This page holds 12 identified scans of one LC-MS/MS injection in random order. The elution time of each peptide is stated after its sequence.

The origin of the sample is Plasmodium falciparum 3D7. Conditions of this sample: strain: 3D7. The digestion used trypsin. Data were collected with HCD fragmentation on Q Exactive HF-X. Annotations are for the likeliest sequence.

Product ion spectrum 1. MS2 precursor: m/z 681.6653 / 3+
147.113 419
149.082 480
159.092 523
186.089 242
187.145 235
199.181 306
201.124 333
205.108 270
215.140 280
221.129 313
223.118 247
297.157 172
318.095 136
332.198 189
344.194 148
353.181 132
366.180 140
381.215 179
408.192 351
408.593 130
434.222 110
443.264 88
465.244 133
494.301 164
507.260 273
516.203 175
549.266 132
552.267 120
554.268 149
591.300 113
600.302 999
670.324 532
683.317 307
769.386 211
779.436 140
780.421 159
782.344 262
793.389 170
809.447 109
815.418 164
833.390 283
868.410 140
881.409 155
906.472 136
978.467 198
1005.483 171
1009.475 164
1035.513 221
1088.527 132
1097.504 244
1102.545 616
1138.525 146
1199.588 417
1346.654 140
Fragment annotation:
ion	m/z
y1+ +K	147.113
y3+ +NM[Oxidation]	408.192
y4+ +V	507.260
y5+ +Y	670.324
y6+ +Y	833.390
b4+	554.268
b6+ +II	780.421
b9+ +SDD	1097.504
b9++	549.266
y3-CH4SO+	344.194
y4-CH4SO+	443.264
y6-CH4SO+	769.386
Candidate peptides:
* FDKYIISDDLYYVNM[Oxidation]K - 99%
RT (min): 66.3

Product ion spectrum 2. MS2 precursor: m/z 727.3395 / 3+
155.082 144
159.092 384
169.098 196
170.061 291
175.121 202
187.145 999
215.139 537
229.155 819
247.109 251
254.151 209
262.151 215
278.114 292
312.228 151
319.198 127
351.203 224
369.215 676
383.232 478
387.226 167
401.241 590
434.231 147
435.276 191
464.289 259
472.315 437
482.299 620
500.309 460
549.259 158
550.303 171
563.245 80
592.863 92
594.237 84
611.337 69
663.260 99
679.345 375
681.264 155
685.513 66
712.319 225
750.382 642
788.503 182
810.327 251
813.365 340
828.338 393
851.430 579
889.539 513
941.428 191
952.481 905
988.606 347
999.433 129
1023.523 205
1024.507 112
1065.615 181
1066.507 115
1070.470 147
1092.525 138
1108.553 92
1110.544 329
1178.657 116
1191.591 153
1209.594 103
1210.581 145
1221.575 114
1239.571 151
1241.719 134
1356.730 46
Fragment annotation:
ion	m/z
y1+ +R	175.121
y3+ +FL	435.276
y4+ +D	550.303
y5+ +E	679.345
y6+ +A	750.382
y7+ +T	851.430
y8+ +T	952.481
y9+ +A	1023.523
y10+ +S	1110.544
y11+ +E	1239.571
b5+	594.237
b6+ +S	681.264
b7+ +F	828.338
b8+ +L	941.428
b9+ +E	1070.470
y10-H2O+	1092.525
y11-H2O+	1221.575
b6-H2O+	663.260
b7-H2O+	810.327
Candidate peptides:
* NNHNNSFLESATTAEDFLR - 99%
RT (min): 66.2

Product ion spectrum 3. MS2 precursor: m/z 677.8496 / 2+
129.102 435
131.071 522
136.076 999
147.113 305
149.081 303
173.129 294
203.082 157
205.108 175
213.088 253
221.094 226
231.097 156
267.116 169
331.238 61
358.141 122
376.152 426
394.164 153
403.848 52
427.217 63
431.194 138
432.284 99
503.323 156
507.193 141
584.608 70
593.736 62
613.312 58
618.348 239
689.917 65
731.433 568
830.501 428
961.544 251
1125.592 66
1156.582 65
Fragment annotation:
ion	m/z
y1+ +K	147.113
y3+ +AL	331.238
y4+ +T	432.284
y5+ +A	503.323
y6+ +D	618.348
y7+ +L	731.433
y8+ +V	830.501
y9+ +M	961.544
b2+ +ET	231.097
b3+ +Y	394.164
y1-H2O+	129.102
b2-H2O+	213.088
b3-H2O+	376.152
b4-H2O+	507.193
immonium Y	136.076
Candidate peptides:
* ETYMVLDATALK - 99%
RT (min): 67.1

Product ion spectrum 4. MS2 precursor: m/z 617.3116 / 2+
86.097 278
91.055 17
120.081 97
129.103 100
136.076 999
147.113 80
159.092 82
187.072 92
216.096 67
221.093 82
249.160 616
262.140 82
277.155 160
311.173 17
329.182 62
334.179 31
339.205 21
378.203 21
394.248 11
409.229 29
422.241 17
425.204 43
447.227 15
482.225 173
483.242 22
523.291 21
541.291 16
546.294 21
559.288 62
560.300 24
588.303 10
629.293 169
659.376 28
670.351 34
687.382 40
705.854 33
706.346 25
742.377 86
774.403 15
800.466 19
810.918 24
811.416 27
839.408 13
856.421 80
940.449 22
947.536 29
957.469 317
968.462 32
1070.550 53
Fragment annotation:
ion	m/z
y1+ +K	147.113
y2+ +D	262.140
y3+ +Y	425.204
y4+ +G	482.225
y5+ +F	629.293
y6+ +L	742.377
y7+ +N	856.421
y8+ +T	957.469
y9+ +L	1070.550
b2+ +YL	277.155
b3+ +T	378.203
y1-H2O+	129.103
y8-NH3+	940.449
b5-NH3+	588.303
a2+	249.160
TN internal	216.096
GY internal	221.093
LTN-H2O internal	311.173
LTN internal	329.182
immonium L/I	86.097
immonium F	120.081
immonium Y	136.076
Candidate peptides:
* YLTNLFGYDK - 99%
RT (min): 66.0

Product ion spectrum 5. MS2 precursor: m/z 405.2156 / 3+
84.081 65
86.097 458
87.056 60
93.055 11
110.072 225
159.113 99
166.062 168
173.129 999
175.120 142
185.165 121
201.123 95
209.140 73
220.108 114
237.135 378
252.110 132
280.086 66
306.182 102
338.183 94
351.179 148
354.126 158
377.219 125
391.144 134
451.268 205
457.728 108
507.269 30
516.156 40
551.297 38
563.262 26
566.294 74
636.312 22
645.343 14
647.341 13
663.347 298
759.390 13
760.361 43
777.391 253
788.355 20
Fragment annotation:
ion	m/z
y1+ +R	175.120
y2+ +Y	338.183
y3+ +I	451.268
y4+ +D	566.294
y5+ +P	663.347
y6+ +N	777.391
y7++ +H	457.728
b2+ +SI	201.123
b5+ +VHN	551.297
y5-H2O+	645.343
y6-NH3+	760.361
a2+	173.129
VH-CO internal	209.140
VH internal	237.135
HN internal	252.110
VHN internal	351.179
immonium L/I	86.097
immonium N	87.056
immonium H	110.072
Candidate peptides:
* SIVHNPDIYR - 99%
RT (min): 32.1

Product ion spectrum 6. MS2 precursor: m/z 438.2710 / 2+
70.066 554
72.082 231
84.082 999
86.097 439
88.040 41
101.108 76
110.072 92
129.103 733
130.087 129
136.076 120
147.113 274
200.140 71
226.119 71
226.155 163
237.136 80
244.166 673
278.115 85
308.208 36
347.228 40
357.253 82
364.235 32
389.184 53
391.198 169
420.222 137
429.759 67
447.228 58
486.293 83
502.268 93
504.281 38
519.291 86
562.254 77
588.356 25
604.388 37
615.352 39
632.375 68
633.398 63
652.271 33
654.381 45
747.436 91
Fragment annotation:
ion	m/z
y1+ +K	147.113
y2+ +P	244.166
y3+ +L	357.253
y5+ +YI	633.398
y6+ +N	747.436
b4+	519.291
b5+ +L	632.375
y1-H2O+	129.103
y1-NH3+	130.087
y2-H2O+	226.155
b2-NH3+	226.119
b3-NH3+	389.184
b4-NH3+	502.268
b5-NH3+	615.352
a1+	101.108
precursor-NH3++	429.759
NY internal	278.115
NYI internal	391.198
NYIL internal	504.281
immonium P	70.066
immonium K-NH3	84.082
immonium L/I	86.097
immonium Y	136.076
Candidate peptides:
* KNYILPK - 99%
RT (min): 27.1

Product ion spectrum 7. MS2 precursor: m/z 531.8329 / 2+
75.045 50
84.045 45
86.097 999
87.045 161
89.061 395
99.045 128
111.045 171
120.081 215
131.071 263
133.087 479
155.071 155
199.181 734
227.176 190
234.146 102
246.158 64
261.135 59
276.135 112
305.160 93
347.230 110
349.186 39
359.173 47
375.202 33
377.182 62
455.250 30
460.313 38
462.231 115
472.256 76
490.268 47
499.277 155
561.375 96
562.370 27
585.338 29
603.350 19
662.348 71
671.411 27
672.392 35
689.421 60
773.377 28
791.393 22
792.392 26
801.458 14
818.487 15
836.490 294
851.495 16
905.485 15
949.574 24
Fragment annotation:
ion	m/z
y2+ +SK	234.146
y3+ +I	347.230
y4+ +I	460.313
y6+ +QT	689.421
y7+ +F	836.490
y8+ +I	949.574
b2+ +LI	227.176
b5+ +FQT	603.350
y6-H2O+	671.411
y6-NH3+	672.392
y7-H2O+	818.487
b5-H2O+	585.338
a2+	199.181
FQ internal	276.135
FQT-H2O internal	359.173
FQT internal	377.182
IFQT internal	490.268
immonium Q-NH3	84.045
immonium L/I	86.097
immonium F	120.081
Candidate peptides:
* LIFQTIISK - 99%
RT (min): 65.2

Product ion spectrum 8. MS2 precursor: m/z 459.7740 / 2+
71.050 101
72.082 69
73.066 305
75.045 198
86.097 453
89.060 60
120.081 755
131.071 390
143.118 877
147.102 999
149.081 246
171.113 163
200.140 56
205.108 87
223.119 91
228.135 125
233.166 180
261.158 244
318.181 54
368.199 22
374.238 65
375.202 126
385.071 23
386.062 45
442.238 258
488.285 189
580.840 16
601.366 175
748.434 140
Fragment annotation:
ion	m/z
y2+ +NK	261.158
y3+ +I	374.238
y4+ +N	488.285
y5+ +L	601.366
y6+ +F	748.434
b2+ +GL	171.113
b3+ +F	318.181
a2+	143.118
LN-CO internal	200.140
LN internal	228.135
FLN internal	375.202
immonium L/I	86.097
immonium F	120.081
Candidate peptides:
* GLFLNINK - 99%
RT (min): 56.2

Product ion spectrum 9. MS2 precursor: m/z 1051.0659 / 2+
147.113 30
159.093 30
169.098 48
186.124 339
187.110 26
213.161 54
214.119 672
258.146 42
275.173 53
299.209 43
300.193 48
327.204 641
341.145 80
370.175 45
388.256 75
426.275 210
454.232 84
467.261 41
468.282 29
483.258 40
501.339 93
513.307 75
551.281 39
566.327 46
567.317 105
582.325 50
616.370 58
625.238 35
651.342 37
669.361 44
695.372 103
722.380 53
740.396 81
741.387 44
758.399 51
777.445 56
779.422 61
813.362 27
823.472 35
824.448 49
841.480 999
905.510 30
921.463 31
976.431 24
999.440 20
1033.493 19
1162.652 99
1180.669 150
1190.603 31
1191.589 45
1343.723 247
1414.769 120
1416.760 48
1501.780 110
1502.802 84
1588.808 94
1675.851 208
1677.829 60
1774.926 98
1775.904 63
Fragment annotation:
ion	m/z
y1+ +K	147.113
y2+ +Q	275.173
y3+ +L	388.256
y4+ +L	501.339
y5+ +D	616.370
y7+ +PQ	841.480
y10+ +EPI	1180.669
y11+ +Y	1343.723
y12+ +A	1414.769
y13+ +S	1501.780
y14+ +S	1588.808
y15+ +S	1675.851
y16+ +V	1774.926
b2+ +NV	214.119
b3+ +I	327.204
b4+ +V	426.275
b5+ +S	513.307
b8+ +SSA	758.399
b9+ +Y	921.463
y2-NH3+	258.146
y7-H2O+	823.472
y7-NH3+	824.448
y10-H2O+	1162.652
b6-H2O+	582.325
b7-H2O+	669.361
b8-H2O+	740.396
b8-NH3+	741.387
b10-NH3+	1033.493
a2+	186.124
a3+	299.209
VS-H2O internal	169.098
VS internal	187.110
VI internal	213.161
IVS internal	300.193
PQD internal	341.145
IPQD internal	454.232
PIPQD internal	551.281
PQDLL internal	567.317
PQDLLQ internal	695.372
Candidate peptides:
* NVIVSSSAYEPIPQDLLQK - 99%
RT (min): 75.1

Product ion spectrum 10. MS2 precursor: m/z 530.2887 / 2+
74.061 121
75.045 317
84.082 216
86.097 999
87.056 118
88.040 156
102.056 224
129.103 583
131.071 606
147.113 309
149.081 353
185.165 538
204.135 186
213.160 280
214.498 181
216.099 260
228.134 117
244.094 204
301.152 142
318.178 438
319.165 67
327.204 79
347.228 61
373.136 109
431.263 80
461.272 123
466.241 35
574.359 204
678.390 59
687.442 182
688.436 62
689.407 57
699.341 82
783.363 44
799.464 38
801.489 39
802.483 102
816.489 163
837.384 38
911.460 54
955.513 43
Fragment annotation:
ion	m/z
y1+ +K	147.113
y3+ +LS	347.228
y5+ +NL	574.359
y6+ +I	687.442
y7+ +E	816.489
b2+ +EN	244.094
b3+ +E	373.136
y1-H2O+	129.103
y7-NH3+	799.464
a1+	102.056
a2+	216.099
immonium K-NH3	84.082
immonium L/I	86.097
immonium N	87.056
Candidate peptides:
* ENEINLLSK - 95%
RT (min): 45.4

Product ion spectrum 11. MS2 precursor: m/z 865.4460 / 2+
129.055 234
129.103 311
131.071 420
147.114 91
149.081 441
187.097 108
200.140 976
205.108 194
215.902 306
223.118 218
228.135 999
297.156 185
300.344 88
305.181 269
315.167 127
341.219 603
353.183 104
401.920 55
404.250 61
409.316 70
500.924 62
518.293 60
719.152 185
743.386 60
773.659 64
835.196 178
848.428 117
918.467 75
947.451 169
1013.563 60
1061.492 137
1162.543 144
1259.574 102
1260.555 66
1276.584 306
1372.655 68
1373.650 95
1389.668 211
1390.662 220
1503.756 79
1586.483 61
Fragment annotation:
ion	m/z
y1+ +K	147.114
y3+ +AS	305.181
y4+ +V	404.250
y5+ +N	518.293
y9+	947.451
y10+ +N	1061.492
y11+ +T	1162.543
y12+ +N	1276.584
y13+ +L	1389.668
b2+ +NI	228.135
b3+ +I	341.219
y1-H2O+	129.103
y12-NH3+	1259.574
y13-NH3+	1372.655
a2+	200.140
y13-NH3+ M+1	1373.650
y13+ M+1	1390.662
Candidate peptides:
* NIILNTNSNNNNVASK - 99%
RT (min): 38.1

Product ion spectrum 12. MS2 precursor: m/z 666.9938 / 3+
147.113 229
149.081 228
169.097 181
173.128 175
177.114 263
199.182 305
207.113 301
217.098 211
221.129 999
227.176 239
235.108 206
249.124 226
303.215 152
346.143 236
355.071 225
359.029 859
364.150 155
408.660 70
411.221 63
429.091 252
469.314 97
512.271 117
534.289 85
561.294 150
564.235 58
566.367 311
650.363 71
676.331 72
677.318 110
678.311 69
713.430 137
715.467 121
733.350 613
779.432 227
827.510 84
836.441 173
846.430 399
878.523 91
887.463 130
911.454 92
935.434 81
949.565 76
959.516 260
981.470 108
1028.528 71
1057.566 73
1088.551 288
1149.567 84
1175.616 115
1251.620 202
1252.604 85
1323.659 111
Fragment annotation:
ion	m/z
y2+ +KR	303.215
y4+ +EE	561.294
y5+ +D	676.331
y6+ +G	733.350
y7+ +L	846.430
y8+ +I	959.516
y9+ +E	1088.551
y10+ +Y	1251.620
b2+ +FS	235.108
b3+ +E	364.150
b6+ +IAE	677.318
b12+	1323.659
b2-H2O+	217.098
b3-H2O+	346.143
a2+	207.113
Candidate peptides:
* FSEIAEAYEILGDEEKR - 99%
RT (min): 72.4